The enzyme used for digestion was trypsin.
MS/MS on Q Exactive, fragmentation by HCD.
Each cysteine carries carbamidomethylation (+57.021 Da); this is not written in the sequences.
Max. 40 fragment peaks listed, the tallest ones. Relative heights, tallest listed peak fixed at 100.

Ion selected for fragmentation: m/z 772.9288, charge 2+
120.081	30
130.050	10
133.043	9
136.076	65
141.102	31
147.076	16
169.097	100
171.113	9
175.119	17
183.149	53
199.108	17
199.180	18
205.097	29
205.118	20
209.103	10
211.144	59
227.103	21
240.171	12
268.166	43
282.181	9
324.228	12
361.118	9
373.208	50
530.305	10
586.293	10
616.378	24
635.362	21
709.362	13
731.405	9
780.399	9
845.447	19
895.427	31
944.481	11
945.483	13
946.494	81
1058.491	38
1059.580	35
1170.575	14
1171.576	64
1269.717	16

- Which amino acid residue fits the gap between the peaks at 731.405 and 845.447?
  The residue mass of asparagine (N) is 114.043, which matches the gap of 114.042.

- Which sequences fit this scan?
  1. FGAPLITNDGVTIAR (prob. 0.99)

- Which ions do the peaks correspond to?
  y1 175.119 | y6 616.378 | y7 731.405 | y8 845.447 | y9 946.494 | y10 1059.580 | y12 1269.717 | y12++ 635.362 | b2 205.097 | internal-APL 282.181 | internal-PLI 324.228 | Imm-F 120.081

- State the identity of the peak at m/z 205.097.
  You are looking at b2 at m/z 205.097, which corresponds to the first 2 residues (FG), charge 1+.

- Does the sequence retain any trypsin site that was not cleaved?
  Missed cleavages: none.